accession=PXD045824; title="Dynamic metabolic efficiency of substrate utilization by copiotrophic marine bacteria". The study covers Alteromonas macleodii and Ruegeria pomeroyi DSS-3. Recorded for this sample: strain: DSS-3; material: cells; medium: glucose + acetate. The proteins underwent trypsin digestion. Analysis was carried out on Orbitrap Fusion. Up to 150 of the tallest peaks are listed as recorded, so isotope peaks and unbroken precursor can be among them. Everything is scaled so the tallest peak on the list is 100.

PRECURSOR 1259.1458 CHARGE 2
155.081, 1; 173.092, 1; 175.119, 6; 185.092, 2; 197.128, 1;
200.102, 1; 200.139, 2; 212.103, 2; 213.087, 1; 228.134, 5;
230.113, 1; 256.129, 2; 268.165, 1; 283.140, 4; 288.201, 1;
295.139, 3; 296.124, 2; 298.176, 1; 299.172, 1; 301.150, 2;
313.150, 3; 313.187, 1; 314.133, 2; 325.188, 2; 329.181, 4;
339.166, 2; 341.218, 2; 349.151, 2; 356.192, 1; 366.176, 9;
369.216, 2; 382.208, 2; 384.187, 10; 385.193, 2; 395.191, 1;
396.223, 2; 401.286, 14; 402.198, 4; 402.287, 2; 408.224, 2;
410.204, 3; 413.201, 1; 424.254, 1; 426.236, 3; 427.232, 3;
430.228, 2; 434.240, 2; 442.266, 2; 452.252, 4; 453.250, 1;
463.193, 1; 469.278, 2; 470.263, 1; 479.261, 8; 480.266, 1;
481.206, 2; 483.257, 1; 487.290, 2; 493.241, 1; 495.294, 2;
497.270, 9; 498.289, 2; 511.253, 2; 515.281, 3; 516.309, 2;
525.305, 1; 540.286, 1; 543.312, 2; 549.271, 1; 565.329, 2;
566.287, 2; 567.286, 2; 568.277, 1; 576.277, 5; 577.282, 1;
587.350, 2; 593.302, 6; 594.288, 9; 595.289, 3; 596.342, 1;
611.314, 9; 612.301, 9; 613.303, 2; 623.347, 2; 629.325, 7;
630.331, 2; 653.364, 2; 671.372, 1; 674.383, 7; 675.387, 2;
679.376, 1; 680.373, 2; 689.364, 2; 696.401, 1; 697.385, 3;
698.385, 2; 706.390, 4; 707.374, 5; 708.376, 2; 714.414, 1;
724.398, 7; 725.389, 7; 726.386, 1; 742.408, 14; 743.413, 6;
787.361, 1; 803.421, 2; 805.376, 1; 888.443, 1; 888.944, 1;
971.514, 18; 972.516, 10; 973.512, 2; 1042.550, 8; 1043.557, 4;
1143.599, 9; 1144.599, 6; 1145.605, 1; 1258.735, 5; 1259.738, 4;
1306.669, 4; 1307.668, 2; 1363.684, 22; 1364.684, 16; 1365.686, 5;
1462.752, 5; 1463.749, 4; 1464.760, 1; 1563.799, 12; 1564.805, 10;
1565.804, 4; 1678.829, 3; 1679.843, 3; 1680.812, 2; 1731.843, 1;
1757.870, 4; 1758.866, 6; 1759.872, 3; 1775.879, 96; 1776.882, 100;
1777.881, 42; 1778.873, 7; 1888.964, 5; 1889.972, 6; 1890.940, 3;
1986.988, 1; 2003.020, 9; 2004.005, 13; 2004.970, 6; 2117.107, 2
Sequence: AGATTINIPDTVGYTAPAESADLIR 95%
Chemical formula: C109H177N29O39
Theoretical neutral mass: 2516.2758 Da
Source protein: 2-isopropylmalate synthase (leuA, Q5LWC0)
Organism: Ruegeria pomeroyi
Marked peaks: 1776.882 y17 iso1 | 1775.879 y17 | 1777.881 y17 iso2 | 1363.684 y13 | 971.514 y9 | 1364.684 y13 iso1 | 742.408 b8 | 401.286 y3 | 1563.799 y15 | 384.187 b5-H2O | 1564.805 y15 iso1 | 972.516 y9 iso1 | 611.314 b7-H2O | 2003.020 y19 | 612.301 b7-NH3 | 1143.599 y11 | 497.270 b6-H2O | 1042.550 y10 | 674.383 y6 | 724.398 b8-H2O | 1778.873 y17 iso3 | 725.389 b8-NH3 | 629.325 b7 | 1889.972 y18 iso1 | 1144.599 y11 iso1 | 175.119 y1 | 743.413 b8 iso1 | 1758.866 y17-NH3 | 1365.686 y13 iso2 | 1462.752 y14 | 228.134 internal IN | 1888.964 y18 | 329.181 internal TIN | 402.198 b5 | 1565.804 y15 iso2 | 1757.870 y17-H2O | 283.140 b4-H2O | 1306.669 y12 | 1043.557 y10 iso1 | 1463.749 y14 iso1 | 1679.843 y16 iso1 | 1678.829 y16 | 515.281 b6 | 1759.872 y17-NH3 iso1 | 442.266 internal TINI | 301.150 b4 | 1307.668 y12 iso1 | 314.133 internal PDT | 487.290 a6 | 402.287 y3 iso1 | 212.103 internal GAT-H2O | 430.228 internal TTIN | 675.387 y6 iso1 | 613.303 b7-NH3 iso1 | 630.331 b7 iso1 | 200.139 internal IN-CO | 516.309 y4 | 973.512 y9 iso2 | 185.092 internal PD-CO | 385.193 b5-H2O iso1 | 341.218 internal INI | 803.421 y7 | 296.124 internal PDT-H2O | 587.350 y5 | 325.188 internal NIP | 726.386 b8-NH3 iso1 | 155.081 internal AT-H2O | 1145.605 y11 iso2 | 714.414 a8 | 230.113 internal GAT | 888.443 y17^2 | 1464.760 y14 iso2 | 288.201 y2 | 173.092 internal AT | 888.944 y17^2 iso1 | 200.102 b3 | 413.201 internal PDTV | 213.087 internal PD